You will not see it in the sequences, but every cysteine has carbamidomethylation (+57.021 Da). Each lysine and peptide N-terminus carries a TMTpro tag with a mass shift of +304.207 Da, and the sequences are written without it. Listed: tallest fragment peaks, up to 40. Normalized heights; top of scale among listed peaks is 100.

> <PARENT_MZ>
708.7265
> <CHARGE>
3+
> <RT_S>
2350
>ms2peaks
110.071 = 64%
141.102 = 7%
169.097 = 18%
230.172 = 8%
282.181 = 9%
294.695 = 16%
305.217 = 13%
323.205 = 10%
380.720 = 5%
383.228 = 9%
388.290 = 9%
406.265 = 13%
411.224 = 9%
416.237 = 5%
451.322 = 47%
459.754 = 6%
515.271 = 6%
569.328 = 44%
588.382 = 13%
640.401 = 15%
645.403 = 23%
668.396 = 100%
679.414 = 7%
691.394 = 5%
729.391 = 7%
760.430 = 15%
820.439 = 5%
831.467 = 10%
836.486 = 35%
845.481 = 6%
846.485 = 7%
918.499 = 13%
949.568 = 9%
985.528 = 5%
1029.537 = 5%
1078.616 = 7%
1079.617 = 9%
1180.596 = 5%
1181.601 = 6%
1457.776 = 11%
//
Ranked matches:
1. TYVPALEQSADGHK (very strong)
Modifications: only the fixed ones
Formula: C82[13C]14H152N20[15N]4O29
Mass error: +3.2 ppm
Explained intensity: 85%
From protein: RNA-binding protein 10 (RBM10, P98175)
Position in protein: 614-627
Observed mass: 2123.158 Da
Residues the ladder does not order: P4-A5
Peak assignments: 110.071 (imm(H)); 141.102 (int PA-CO); 169.097 (int PA); 282.181 (int PAL); 294.695 (y2(2+)); 305.217 (tag ion); 323.205 (y3(2+)); 380.720 (y4(2+)); 406.265 (b1); 411.224 (int PALE); 416.237 (y5(2+)); 451.322 (y1); 459.754 (y6(2+)); 515.271 (y7-NH3(2+)); 569.328 (b2); 588.382 (y2); 640.401 (a3); 645.403 (y3); 668.396 (b3); 760.430 (y4); 831.467 (y5); 836.486 (b5); 918.499 (y6); 949.568 (b6); 1029.537 (y7-NH3); 1078.616 (b7); 1079.617 (b7 13C)

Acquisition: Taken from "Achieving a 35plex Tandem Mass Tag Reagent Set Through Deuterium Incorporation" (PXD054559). Sampled organism(s): Homo sapiens. For digestion, trypsin was used. Fragmentation | HCD.